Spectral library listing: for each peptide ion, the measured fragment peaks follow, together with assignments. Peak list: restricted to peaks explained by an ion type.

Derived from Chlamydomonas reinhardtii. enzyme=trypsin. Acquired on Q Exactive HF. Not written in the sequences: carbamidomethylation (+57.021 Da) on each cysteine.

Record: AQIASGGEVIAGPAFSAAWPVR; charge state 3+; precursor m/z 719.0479
```text
1. 120.081:33 (imm F)
2. 159.092:17 (imm W)
3. 175.119:43 (y(1))
4. 183.076:28 (b(2)-NH3)
5. 200.103:63 (b(2))
6. 242.149:25 (internal QI)
7. 371.239:102 (y(3))
8. 557.312:149 (y(4))
9. 628.355:148 (y(5))
10. 714.336:147 (b(8))
11. 786.416:342 (y(7))
12. 813.409:157 (b(9))
13. 933.490:406 (y(8))
14. 1004.522:263 (y(9))
15. 1101.589:668 (y(10))
16. 1158.595:408 (y(11))
17. 1229.651:999 (y(12))
```
Estimated confidence: near certain, 99%

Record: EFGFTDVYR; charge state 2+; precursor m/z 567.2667
```text
1. 102.055:59 (a(1))
2. 120.081:490 (imm F)
3. 136.076:513 (imm Y)
4. 158.091:104 (y(1)-NH3)
5. 175.119:450 (y(1))
6. 259.111:127 (b(2)-H2O)
7. 437.247:267 (y(3))
8. 552.278:400 (y(4))
9. 653.323:999 (y(5))
10. 857.414:848 (y(7))
```
Estimated confidence: near certain, 99%

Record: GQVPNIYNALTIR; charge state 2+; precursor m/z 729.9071
```text
1. 186.087:52 (b(2))
2. 212.103:20 (internal PN)
3. 325.187:14 (internal QVP)
4. 573.373:15 (y(5))
5. 687.415:68 (y(6))
6. 850.480:265 (y(7))
7. 963.559:120 (y(8))
8. 1077.599:130 (y(9))
9. 1174.658:999 (y(10))
10. 1273.715:66 (y(11))
```
Estimated confidence: near certain, 99%

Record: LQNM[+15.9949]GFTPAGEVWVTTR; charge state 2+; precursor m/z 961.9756
```text
1. 242.150:14 (b(2))
2. 319.108:12 (internal NM[+15.9949]G)
3. 377.215:17 (y(3))
4. 476.281:25 (y(4))
5. 662.356:31 (y(5))
6. 761.426:54 (y(6))
7. 890.481:37 (y(7))
8. 1115.580:999 (y(10))
9. 1216.629:333 (y(11))
10. 1420.719:350 (y(13))
```
Estimated confidence: near certain, 99%